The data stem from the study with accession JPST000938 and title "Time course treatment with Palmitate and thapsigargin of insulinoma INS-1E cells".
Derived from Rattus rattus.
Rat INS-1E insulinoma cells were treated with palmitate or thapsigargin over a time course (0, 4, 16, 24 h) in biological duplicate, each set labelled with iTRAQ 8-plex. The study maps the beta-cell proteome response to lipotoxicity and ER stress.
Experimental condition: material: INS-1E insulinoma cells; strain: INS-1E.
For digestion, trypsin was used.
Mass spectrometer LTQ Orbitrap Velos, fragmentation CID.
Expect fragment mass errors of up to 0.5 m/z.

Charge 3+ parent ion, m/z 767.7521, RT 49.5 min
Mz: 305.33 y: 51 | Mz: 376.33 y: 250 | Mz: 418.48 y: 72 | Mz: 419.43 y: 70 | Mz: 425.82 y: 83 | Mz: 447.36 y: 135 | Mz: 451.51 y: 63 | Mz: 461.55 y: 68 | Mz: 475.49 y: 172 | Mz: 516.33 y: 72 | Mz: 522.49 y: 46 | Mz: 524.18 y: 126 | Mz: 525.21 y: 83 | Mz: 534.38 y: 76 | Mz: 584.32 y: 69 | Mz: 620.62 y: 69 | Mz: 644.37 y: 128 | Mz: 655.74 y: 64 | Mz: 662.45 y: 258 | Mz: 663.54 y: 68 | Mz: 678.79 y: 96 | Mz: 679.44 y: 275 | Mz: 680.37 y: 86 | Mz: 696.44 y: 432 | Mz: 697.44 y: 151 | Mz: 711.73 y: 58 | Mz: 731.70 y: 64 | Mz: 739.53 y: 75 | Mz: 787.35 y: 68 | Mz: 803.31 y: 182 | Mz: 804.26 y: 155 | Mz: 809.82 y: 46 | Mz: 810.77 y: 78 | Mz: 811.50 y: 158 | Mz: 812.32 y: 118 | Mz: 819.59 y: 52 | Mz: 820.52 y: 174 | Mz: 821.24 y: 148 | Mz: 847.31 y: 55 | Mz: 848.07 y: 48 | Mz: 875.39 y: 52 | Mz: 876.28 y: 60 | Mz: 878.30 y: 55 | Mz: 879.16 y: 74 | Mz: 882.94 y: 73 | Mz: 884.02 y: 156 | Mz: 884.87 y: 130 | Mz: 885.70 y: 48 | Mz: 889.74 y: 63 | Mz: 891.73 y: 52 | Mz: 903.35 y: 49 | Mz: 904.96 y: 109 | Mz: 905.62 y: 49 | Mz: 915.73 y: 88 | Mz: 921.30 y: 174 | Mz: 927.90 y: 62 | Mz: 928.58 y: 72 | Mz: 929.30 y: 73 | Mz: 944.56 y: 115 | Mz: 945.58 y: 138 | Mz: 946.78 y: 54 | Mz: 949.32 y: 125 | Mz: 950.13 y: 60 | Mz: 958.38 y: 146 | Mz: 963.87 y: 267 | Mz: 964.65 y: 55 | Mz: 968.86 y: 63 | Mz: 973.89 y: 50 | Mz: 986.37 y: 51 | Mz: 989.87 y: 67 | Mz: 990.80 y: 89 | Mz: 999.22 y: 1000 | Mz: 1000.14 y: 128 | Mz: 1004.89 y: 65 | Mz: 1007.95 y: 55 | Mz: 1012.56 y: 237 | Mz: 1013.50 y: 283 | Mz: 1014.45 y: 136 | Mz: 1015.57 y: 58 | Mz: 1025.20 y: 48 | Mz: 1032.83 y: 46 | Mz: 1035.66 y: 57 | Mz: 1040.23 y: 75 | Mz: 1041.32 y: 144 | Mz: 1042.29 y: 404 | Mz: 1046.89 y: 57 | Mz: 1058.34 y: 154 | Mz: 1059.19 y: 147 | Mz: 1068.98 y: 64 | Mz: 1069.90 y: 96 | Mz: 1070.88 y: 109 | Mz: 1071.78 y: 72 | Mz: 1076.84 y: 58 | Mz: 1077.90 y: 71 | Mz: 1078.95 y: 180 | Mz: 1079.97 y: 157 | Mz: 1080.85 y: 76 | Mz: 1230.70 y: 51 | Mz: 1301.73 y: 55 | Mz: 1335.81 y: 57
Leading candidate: [iTRAQ8plex]-AASQPGELK[iTRAQ8plex]DW[Dioxidation]FVGR, probability 0.85; or anything else, probability 0.15
PTMs: an iTRAQ 8-plex tag on the N-terminus, an iTRAQ 8-plex tag on K9 and dioxidation on W11
Matched intensity: 21%
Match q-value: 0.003
From protein: Carboxypeptidase E (Cpe, P15087)
Order not shown by the fragments: P5-E7, L8-K9, W11-V13, G14-R15
Explained peaks: {"376.33": "b1+", "447.36": "b2+", "516.33": "b3-H2O+", "534.38": "b3+", "644.37": "b4-H2O+", "662.45": "b4+", "663.54": "b4+ M+1", "696.44": "y5+", "697.44": "y5+ M+1", "811.50": "y6+", "820.52": "y11++", "945.58": "b7+", "963.87": "y14++", "1035.66": "b13++"}